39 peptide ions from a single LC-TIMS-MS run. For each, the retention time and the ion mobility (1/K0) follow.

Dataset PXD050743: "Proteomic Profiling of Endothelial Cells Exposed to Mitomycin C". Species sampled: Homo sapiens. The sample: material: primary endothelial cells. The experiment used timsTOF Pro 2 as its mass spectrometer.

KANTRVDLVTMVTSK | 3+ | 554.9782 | 24.5 min | 0.776
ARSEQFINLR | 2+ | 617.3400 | 19.0 min | 0.951
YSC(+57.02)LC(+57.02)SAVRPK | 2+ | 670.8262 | 12.4 min | 1.006
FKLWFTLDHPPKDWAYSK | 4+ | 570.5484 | 48.2 min | 0.872
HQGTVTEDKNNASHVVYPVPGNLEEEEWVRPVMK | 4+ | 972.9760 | 38.2 min | 1.160
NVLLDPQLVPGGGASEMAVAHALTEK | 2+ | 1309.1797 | 54.0 min | 1.369
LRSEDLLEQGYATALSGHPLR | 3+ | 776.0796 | 42.2 min | 1.048
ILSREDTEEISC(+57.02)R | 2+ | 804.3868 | 13.3 min | 1.078
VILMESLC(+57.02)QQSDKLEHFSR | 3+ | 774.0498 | 39.6 min | 1.012
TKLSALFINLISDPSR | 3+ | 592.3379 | 56.3 min | 0.854
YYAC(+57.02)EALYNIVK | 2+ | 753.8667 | 42.9 min | 1.041
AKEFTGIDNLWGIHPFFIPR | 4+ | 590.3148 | 59.1 min | 0.921
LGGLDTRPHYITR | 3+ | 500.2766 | 16.5 min | 0.856
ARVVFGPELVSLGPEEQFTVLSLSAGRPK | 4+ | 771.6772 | 57.5 min | 1.040
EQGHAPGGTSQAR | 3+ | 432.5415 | 5.3 min | 0.769
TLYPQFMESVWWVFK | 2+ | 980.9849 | 63.6 min | 1.178
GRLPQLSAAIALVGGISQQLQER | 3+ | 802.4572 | 61.2 min | 1.086
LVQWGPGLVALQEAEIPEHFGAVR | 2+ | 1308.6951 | 58.3 min | 1.516
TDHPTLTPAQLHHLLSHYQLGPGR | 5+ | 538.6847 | 37.4 min | 0.895
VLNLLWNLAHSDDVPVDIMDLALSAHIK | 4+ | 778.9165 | 63.5 min | 1.062
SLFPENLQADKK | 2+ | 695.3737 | 23.7 min | 1.010
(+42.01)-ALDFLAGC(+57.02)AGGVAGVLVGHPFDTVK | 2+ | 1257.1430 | 63.5 min | 1.357
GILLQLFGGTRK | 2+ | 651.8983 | 47.1 min | 0.993
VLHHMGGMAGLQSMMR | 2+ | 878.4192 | 25.9 min | 1.117
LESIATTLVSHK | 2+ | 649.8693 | 24.8 min | 1.001
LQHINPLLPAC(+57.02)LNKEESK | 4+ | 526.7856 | 28.9 min | 0.872
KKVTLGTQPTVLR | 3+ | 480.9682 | 14.2 min | 0.833
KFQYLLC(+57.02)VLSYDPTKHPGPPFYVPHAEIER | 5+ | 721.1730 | 53.8 min | 1.002
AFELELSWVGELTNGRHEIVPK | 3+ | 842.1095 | 56.9 min | 1.044
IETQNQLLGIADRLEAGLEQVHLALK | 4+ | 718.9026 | 61.9 min | 0.995
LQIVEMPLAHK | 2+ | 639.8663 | 32.9 min | 0.985
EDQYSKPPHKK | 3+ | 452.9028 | 2.6 min | 0.744
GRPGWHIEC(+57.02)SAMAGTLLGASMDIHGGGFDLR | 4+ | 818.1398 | 52.7 min | 1.107
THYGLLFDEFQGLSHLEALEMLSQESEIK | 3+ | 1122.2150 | 61.6 min | 1.288
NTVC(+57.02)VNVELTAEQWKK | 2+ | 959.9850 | 32.2 min | 1.175
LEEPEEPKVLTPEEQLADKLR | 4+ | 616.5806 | 36.6 min | 0.964
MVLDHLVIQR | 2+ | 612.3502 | 31.7 min | 0.962
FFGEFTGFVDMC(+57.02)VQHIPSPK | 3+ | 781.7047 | 56.2 min | 1.014
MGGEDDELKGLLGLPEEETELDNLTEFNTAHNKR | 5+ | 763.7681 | 54.9 min | 0.971